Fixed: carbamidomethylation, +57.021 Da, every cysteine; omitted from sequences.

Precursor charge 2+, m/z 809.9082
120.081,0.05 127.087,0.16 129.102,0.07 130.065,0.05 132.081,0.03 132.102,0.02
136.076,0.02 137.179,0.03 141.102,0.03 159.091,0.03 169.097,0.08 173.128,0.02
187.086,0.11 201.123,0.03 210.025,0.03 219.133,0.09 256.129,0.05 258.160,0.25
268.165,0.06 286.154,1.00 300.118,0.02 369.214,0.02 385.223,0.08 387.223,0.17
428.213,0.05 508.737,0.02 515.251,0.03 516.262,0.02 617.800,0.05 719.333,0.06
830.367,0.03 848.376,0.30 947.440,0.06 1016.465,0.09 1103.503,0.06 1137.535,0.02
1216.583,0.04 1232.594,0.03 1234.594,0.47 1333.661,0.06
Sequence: VWVPSDKSGFEPASL
Est. probability: 99%
Theoretical neutral mass: 1617.8039 Da; Intensity explained: 68%; Bonds covered: 7 of 14; Species: Homo sapiens; Observed mass: 1617.802 Da; Order taken from the database: V1-W2, S5-F10, P12-A13
Interpreted peaks:
* 286.154 = b2
* 1234.594 = y12
* 258.160 = a2
* 387.223 = y4
* 219.133 = y2
* 385.223 = b3
* 169.097 = int PA
* 1333.661 = y13
* 428.213 = int PSDK
* 120.081 = immonium F
* 256.129 = int PAS
* 617.800 = y12^2
* 1216.583 = y12-H2O
* 1232.594 = b11
* 159.091 = immonium W
* 141.102 = int PA-CO
* 201.123 = y2-H2O
* 300.118 = int PSD
* 516.262 = y5
* 1137.535 = y11
* 369.214 = y4-H2O
* 132.102 = y1

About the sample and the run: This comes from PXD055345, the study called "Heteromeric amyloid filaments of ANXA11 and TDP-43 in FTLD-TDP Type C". Sample origin: Homo sapiens. Proteolysis was carried out with chymotrypsin. The instrument was Q Exactive Plus, and the fragmentation method was HCD.